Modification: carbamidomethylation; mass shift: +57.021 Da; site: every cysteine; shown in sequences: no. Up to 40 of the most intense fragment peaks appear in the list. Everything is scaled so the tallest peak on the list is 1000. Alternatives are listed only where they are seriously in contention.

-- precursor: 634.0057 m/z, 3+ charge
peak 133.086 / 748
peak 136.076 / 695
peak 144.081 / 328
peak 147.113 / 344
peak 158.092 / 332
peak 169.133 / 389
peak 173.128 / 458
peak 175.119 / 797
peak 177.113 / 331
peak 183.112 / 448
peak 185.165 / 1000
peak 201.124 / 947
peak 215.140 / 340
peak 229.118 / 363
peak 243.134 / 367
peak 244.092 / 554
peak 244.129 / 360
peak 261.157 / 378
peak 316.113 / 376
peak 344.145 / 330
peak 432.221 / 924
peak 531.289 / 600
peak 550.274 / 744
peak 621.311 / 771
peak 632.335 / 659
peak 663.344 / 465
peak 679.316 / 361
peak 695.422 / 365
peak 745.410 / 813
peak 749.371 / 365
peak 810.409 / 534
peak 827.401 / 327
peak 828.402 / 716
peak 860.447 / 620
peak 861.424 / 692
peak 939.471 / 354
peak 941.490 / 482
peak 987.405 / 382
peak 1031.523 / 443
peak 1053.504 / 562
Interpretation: IDDLKDQIVDLTVGNNK
Probability correct: 99%
Mods: none; Monoisotopic mass: 1898.9949 Da; Bonds covered: 11 of 16; Protein match: Keratin, type I cytoskeletal 9 (KRT9, P35527); Precursor neutral mass: 1898.995 Da; Specificity: one end was not made by the enzyme; Order not fixed by the main ion series: I1-D2, L4-Q7, G14-N15
Peak labels:
* 147.113 = y1
* 201.124 = a2
* 229.118 = b2
* 244.129 = y2-NH3
* 261.157 = y2
* 344.145 = b3
* 432.221 = y4
* 531.289 = y5
* 632.335 = y6
* 745.410 = y7
* 810.409 = b7-H2O
* 828.402 = b7
* 860.447 = y8
* 941.490 = b8

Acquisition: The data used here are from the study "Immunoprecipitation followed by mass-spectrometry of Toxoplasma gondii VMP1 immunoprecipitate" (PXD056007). The material is from Toxoplasma gondii RH. Sample conditions: strain: RH TIR1; material: tachyzoites grown in human foreskin fibroblasts; genotype: VMP1 auxin-inducible degron, HA-tagged; treatment: no auxin (IAA); time: 48 h post-infection; extract: anti-HA immunoprecipitate. The proteins had been digested by trypsin. Tandem mass spectra were obtained on Q Exactive HF by means of HCD fragmentation.